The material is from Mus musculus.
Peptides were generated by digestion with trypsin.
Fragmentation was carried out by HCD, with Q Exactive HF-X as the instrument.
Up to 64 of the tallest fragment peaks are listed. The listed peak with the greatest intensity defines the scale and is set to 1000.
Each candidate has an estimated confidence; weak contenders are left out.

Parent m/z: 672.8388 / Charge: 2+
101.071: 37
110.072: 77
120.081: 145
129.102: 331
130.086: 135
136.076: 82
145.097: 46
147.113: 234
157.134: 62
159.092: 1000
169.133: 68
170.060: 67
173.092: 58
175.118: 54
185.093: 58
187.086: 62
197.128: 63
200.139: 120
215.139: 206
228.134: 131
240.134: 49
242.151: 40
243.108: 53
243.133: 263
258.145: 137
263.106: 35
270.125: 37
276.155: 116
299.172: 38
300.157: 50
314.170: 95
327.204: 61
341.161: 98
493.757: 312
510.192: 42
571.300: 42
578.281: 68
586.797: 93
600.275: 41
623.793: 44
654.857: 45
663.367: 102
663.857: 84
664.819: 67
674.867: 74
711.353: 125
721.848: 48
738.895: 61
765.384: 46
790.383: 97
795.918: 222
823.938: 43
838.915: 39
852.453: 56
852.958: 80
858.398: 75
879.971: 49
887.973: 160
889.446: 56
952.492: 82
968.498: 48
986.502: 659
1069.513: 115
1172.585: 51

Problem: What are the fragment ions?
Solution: 159.092: imm(W), 986.502: y8, 129.102: y1-H2O, 493.757: y8²⁺, 147.113: y1, 258.145: y2-H2O, 130.086: y1-NH3, 711.353: int. PVWRGD, 276.155: y2, 1069.513: b9, 341.161: b3-H2O, 790.383: y6, 586.797: y9²⁺, 578.281: y9-NH3²⁺, 169.133: int. PV-CO, 197.128: int. PV, 173.092: b2, 889.446: y7, 1172.585: y9, 968.498: y8-H2O, 145.097: a2

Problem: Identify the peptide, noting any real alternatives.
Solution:
1) ATWPVWRGDEK (99%)

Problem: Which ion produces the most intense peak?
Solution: Assignment for m/z 159.092: imm(W), i.e. the immonium ion of tryptophan.

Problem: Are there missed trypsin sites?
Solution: 1 missed, following R7.

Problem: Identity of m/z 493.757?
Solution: That's y8²⁺ at m/z 493.757, in other words the last 8 residues (PVWRGDEK), charge 2+.

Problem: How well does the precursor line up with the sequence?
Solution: Error in ppm: +0.6 (calculated m/z 672.8384).